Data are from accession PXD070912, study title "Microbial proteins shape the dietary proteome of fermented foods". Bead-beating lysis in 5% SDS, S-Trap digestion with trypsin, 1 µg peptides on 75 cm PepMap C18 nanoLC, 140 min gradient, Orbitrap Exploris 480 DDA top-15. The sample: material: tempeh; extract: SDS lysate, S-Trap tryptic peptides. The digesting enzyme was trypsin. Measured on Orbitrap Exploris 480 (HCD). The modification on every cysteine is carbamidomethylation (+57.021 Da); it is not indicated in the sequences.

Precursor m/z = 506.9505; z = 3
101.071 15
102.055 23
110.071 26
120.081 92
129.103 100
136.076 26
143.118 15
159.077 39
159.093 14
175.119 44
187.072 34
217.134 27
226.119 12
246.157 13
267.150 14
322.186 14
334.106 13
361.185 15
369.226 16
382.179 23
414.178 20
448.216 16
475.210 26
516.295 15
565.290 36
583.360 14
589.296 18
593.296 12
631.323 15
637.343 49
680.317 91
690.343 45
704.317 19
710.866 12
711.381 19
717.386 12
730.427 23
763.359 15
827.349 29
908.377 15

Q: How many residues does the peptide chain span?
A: 14 residues.

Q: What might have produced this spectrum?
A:
  KGVAINFVTLDDAR [very high]

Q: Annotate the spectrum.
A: {"F immonium": 120.081, "y1": 175.119, "y2": 246.157, "y3": 361.185, "b6": 583.360, "y5": 589.296, "b12^2": 637.343, "y6": 690.343, "b7": 730.427}

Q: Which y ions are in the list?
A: y1, y2, y3, y5 and y6.

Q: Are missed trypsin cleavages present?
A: The enzyme failed to cut after K1, giving a count of 1.